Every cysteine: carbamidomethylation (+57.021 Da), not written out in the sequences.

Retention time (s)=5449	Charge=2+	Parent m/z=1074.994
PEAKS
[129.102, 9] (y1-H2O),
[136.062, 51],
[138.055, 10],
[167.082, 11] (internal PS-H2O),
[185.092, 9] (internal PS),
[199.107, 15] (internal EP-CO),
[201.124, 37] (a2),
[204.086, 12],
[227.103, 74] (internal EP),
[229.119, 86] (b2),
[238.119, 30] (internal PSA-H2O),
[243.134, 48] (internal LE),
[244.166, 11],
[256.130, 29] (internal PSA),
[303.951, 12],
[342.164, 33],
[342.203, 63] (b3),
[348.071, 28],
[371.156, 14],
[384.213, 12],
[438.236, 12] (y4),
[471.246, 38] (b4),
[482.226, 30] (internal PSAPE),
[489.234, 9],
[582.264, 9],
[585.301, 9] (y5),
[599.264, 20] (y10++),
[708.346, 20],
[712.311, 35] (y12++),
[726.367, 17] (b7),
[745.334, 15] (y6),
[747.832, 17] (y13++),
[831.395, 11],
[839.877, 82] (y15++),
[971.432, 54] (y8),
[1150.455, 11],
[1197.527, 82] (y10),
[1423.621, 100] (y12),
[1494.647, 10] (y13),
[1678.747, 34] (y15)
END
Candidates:
1) DILEPSAPEPEPECFGSFK, high, 99%
Mods: only the fixed ones
Molecular formula: C96H141N21O33S
Monoisotopic mass: 2147.9721 Da
Matched intensity: 80%
Cleavages seen: 10 of 18
Protein match: Gasdermin-D (Gsdmd, Q9D8T2)
Protein positions: 64-82
Organism: Mus musculus
Order taken from the database: D1-I2, P5-S6, P8-E9, P10-E11, P12-E13, G16-K19

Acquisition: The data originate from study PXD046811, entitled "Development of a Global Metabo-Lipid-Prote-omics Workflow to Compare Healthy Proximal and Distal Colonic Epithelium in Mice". Source organism: Mus musculus. Experimental condition: genotype: wild type; health: healthy. Proteins were digested with trypsin. The measurements used Q Exactive HF-X as the mass spectrometer and HCD for fragmentation.